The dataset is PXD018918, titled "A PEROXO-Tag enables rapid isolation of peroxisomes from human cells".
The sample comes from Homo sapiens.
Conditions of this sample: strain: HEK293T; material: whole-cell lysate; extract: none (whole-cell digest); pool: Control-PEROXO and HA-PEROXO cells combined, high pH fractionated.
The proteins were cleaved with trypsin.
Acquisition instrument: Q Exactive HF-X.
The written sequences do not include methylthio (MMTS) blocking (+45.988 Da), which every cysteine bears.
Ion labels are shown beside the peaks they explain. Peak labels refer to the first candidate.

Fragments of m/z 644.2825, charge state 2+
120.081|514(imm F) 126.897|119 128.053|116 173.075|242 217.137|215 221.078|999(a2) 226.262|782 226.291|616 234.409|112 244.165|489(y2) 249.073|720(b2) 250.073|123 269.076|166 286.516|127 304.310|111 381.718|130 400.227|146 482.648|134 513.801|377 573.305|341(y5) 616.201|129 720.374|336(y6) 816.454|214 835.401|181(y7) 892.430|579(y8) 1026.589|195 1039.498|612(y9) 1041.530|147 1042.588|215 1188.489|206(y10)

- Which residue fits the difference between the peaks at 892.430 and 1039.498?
  The observed gap, 147.068, agrees with the residue mass of phenylalanine (F), 147.068.

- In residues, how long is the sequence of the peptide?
  A total of 11 residues.

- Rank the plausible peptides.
  VCFGDFPTMPK
Confidence: almost certain